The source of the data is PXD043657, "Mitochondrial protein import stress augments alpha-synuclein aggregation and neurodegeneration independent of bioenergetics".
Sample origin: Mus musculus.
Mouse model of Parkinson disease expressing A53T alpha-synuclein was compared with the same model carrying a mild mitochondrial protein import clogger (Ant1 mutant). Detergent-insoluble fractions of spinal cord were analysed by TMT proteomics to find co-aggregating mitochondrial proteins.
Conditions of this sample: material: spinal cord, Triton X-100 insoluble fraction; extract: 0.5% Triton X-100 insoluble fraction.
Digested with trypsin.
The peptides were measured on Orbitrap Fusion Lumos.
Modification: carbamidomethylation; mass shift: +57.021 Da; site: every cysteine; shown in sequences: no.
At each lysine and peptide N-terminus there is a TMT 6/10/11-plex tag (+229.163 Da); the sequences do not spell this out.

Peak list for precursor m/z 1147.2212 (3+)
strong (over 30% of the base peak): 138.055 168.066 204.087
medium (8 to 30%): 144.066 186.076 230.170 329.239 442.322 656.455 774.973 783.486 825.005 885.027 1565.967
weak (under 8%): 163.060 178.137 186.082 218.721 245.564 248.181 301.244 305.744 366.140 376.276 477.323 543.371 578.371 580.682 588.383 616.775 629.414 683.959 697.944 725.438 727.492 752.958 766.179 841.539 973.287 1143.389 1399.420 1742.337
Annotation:
376.276  y1
477.323  y2
578.371  y3
725.438  y4
329.239  b1
442.322  b2
543.371  b3
656.455  b4
727.492  b5
841.539  b6
301.244  a1
138.055  HexNAc fragment oxonium
144.066  HexNAc fragment oxonium
168.066  HexNAc-2H2O oxonium
186.076  HexNAc-H2O oxonium
204.087  HexNAc oxonium
366.140  HexHexNAc oxonium
783.486  Y0++
885.027  Y1++
1565.967  Y0
230.170  whole tag
Peptide call: VLTLANFTTK, glycosylated (about 1874 Da of glycan, composition uncertain)
P(correct): 90%
Observed mass: 3438.642 Da